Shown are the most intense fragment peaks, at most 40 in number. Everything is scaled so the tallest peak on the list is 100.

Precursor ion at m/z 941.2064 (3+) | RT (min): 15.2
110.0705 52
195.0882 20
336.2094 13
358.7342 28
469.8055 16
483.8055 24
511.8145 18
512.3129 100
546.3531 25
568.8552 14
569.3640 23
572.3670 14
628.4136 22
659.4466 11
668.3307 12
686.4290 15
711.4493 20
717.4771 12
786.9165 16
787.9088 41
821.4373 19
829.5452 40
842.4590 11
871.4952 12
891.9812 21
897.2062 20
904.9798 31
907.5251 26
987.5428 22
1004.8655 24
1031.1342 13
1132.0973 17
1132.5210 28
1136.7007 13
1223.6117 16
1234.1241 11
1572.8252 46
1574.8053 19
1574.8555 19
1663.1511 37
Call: (tmtpro)-LQLGIHGLIPPC(cam)FLSQDVQLLR
Reliability: highly likely, 90%
Theoretical neutral mass: 2820.6009 Da | Precursor mass error: -1.2 ppm | Share of listed intensity explained: 40% | Cleavages seen: 9 of 21 | Protein: NADP-dependent malic enzyme, mitochondrial (ME3, Q16798) | Position in protein: 71-92
Matched peaks: 628.41 is y5+ | 871.50 is y7+ +QD | 1572.83 is y13+ | 786.92 is y13++ | 546.35 is b2+ +(tmtpro)-LQ | 659.45 is b3+ +L | 829.55 is b5+ +GI | 483.81 is b6++ +H | 512.31 is b7++ +G | 1136.70 is b8+ +L | 568.86 is b8++ | 110.07 is Imm-H

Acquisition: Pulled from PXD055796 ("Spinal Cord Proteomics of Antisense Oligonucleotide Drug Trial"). The biological material was derived from Homo sapiens. The sample: run type: fraction series; material: spinal cord tissue; extract: high-pH reversed-phase peptide fraction; fraction: 49. Protease: trypsin. Instrument and fragmentation method: Orbitrap Astral, HCD.